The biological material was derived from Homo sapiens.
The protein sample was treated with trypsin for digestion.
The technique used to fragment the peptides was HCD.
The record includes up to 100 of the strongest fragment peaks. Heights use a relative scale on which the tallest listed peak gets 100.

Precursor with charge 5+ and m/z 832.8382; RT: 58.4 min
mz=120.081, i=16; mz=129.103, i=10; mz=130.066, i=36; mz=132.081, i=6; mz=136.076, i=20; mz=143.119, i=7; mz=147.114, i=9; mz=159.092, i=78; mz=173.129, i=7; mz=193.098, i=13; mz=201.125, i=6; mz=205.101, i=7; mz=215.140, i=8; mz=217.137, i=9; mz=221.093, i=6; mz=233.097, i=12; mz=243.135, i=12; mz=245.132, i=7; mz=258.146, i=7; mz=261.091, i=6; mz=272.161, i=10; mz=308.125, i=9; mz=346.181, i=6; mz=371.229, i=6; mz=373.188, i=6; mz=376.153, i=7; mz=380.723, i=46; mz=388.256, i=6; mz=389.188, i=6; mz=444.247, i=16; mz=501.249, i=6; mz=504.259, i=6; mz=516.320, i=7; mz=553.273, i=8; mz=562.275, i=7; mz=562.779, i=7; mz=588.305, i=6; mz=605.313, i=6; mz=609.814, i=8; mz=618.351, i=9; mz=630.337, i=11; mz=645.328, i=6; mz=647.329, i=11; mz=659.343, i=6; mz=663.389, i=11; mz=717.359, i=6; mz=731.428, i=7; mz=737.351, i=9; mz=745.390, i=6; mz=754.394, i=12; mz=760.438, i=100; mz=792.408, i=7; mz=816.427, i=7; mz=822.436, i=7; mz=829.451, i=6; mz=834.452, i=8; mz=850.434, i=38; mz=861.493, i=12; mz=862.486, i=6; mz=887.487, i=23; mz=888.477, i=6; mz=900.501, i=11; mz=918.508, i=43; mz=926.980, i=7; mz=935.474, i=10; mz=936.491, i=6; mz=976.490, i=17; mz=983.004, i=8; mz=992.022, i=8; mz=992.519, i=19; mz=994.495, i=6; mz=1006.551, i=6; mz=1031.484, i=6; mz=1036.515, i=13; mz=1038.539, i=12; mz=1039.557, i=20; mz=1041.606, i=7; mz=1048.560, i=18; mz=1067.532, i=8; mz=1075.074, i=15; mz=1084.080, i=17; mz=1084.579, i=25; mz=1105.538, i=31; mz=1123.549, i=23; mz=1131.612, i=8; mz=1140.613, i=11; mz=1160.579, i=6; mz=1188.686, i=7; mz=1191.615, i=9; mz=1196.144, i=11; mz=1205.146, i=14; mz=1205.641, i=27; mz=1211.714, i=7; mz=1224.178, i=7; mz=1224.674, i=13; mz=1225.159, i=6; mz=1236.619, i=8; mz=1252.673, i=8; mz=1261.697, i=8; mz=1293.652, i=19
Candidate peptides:
  GYSVKSDIWSLGITMIELAILRFPYDSWGTPFQQLK: secure, 99%
PTMs: none
Formula: C196H295N45O53S
Theoretical neutral mass: 4159.1493 Da
Share of listed intensity explained: 78%
Bonds covered: 25 of 35
Protein match: Dual specificity mitogen-activated protein kinase kinase 6 (MAP2K6, P52564)
Measured neutral mass: 4159.155 Da
Labelled peaks: 120.081 imm F; 129.103 y1-H2O; 136.076 imm Y; 147.114 y1; 159.092 imm W; 173.129 internal SL-CO; 193.098 a2; 201.125 internal SL; 205.101 internal TM-CO; 215.140 internal IT; 217.137 internal MI-CO; 221.093 b2; 233.097 internal TM; 243.135 internal IE; 245.132 internal MI; 258.146 internal SLG; 272.161 internal GIT; 308.125 b3; 346.181 internal ITM; 371.229 y3-NH3; 373.188 internal PFQ; 376.153 internal PYD; 380.723 y6²⁺; 388.256 y3; 389.188 b4-H2O; 444.247 internal KSDI; 501.249 internal PFQQ; 516.320 y4; 553.273 b10-H2O²⁺; 562.275 b10²⁺; 562.779 b10²⁺ isotope; 609.814 b11-H2O²⁺; 647.329 b12²⁺; 663.389 y5; 737.351 b7; 745.390 b14-H2O²⁺; 754.394 b14²⁺; 760.438 y6; 822.436 a8; 850.434 b8; 861.493 y7; 900.501 y8-H2O; 918.508 y8; 935.474 y15²⁺; 983.004 y16-H2O²⁺; 992.022 y16²⁺; 992.519 y16²⁺ isotope; 1036.515 b9; 1039.557 y17-H2O²⁺; 1048.560 y17²⁺; 1075.074 y18-H2O²⁺; 1084.080 y18²⁺; 1084.579 y18²⁺ isotope; 1105.538 b10-H2O; 1123.549 b10; 1131.612 y19-H2O²⁺; 1140.613 y19²⁺; 1191.615 y10; 1196.144 y20-H2O²⁺; 1205.146 y20²⁺; 1205.641 y20²⁺ isotope; 1224.178 b22²⁺; 1224.674 b22²⁺ isotope; 1236.619 b11; 1252.673 y21-H2O²⁺; 1261.697 y21²⁺; 1293.652 b12